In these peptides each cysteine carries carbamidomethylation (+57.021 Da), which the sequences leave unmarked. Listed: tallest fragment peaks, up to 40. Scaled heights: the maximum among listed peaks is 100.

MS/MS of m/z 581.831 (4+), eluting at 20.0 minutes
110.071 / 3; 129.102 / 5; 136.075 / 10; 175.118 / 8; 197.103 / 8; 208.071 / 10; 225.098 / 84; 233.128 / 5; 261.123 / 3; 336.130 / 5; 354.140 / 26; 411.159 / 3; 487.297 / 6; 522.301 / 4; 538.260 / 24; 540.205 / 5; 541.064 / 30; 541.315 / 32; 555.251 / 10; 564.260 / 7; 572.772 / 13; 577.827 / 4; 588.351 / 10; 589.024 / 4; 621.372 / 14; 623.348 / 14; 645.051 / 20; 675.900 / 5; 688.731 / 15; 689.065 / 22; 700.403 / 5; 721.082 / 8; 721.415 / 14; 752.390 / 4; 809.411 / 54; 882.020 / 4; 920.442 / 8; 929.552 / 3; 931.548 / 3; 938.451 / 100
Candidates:
1. YPMAVGLNKGHKVTKNVSKPR (0.99)
PTMs: none; Elemental formula: C103H174N32O27S; Monoisotopic mass: 2323.2947 Da; Explained intensity: 36%; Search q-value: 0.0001; Protein match: Large ribosomal subunit protein eL36 (RPL36, Q9Y3U8); Species: Homo sapiens; Neutral mass: 2323.295 Da
Marked peaks:
110.071 / 3 (immonium H); 129.102 / 5 (none); 136.075 / 10 (immonium Y); 175.118 / 8 (y_1); 197.103 / 8 (none); 208.071 / 10 (none); 225.098 / 84 (none); 233.128 / 5 (a_2); 261.123 / 3 (b_2); 336.130 / 5 (none); 354.140 / 26 (none); 411.159 / 3 (none); 487.297 / 6 (y_4); 522.301 / 4 (none); 538.260 / 24 (none); 540.205 / 5 (none); 541.064 / 30 (y_20⁴⁺); 541.315 / 32 (y_20⁴⁺ 13C); 555.251 / 10 (none); 564.260 / 7 (none); 572.772 / 13 (none); 577.827 / 4 (none); 588.351 / 10 (y_16³⁺); 589.024 / 4 (none); 621.372 / 14 (y_17³⁺); 623.348 / 14 (none); 645.051 / 20 (y_18³⁺); 675.900 / 5 (y_12²⁺); 688.731 / 15 (y_19³⁺); 689.065 / 22 (y_19³⁺ 13C); 700.403 / 5 (y_6); 721.082 / 8 (y_20³⁺); 721.415 / 14 (y_20³⁺ 13C); 752.390 / 4 (none); 809.411 / 54 (none); 882.020 / 4 (y_16²⁺); 920.442 / 8 (none); 929.552 / 3 (y_8); 931.548 / 3 (y_17²⁺); 938.451 / 100 (none)
Apparently also in the isolation window: SHEGETAYIR (2+), giving b_2 225.098, b_3 354.140, b_4 411.159, y_4 522.301, b_5 540.205, y_5 623.348, y_6 752.390, y_7 809.411, y_8 938.451

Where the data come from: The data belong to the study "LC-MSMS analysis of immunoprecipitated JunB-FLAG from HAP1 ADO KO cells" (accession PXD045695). Material from Homo sapiens was analysed. Experimental condition: strain: HAP1; material: cells; genotype: ADO knockout, transfected with JUNB-FLAG plasmid; health: chronic myelogenous leukemia derived cell line; treatment: non-targeting control siRNA; dose: 25 nM siRNA; medium: IMDM; extract: JUNB-FLAG immunoprecipitation (Flag-Trap), Arg-C digest. Instrument: Orbitrap Eclipse (fragmentation by HCD).